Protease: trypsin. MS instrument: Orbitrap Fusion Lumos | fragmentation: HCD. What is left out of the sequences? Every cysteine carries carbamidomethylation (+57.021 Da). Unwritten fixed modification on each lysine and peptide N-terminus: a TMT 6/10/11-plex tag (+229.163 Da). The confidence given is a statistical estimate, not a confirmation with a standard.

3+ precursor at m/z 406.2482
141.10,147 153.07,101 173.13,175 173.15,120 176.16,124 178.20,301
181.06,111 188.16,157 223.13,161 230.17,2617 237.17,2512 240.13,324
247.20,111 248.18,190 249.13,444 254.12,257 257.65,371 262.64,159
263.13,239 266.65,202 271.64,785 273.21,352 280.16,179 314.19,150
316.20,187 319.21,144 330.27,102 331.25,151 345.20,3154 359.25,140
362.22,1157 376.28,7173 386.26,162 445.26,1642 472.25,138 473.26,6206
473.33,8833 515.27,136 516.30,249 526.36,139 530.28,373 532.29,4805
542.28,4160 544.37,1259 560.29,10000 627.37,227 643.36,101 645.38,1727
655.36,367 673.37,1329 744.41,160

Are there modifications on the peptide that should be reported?
No modifications to list.

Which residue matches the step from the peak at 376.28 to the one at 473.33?
The difference is 97.05, which corresponds to proline (P), residue mass 97.05.

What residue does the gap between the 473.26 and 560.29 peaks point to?
Taking the difference yields 87.03, in agreement with serine (S), residue mass 87.03.

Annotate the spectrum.
* 376.28 = y1
* 473.33 = y2
* 237.17 = y2 2+
* 544.37 = y3
* 345.20 = b1
* 473.26 = b2
* 560.29 = b3
* 673.37 = b4
* 744.41 = b5
* 359.25 = y1-NH3
* 526.36 = y3-H2O
* 542.28 = b3-H2O
* 655.36 = b4-H2O
* 445.26 = a2
* 532.29 = a3
* 645.38 = a4
* 230.17 = intact tag

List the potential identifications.
- DQSIAPK [near certain, 99%]

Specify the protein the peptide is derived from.
Dolichyl-diphosphooligosaccharide--protein glycosyltransferase subunit 2 (Rpn2, Q9DBG6), residues 386 to 392.

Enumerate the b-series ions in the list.
b1, b2, b3, b4 and b5.

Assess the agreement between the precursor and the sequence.
The m/z should be 406.2482 in theory, so the error is -0.1 ppm.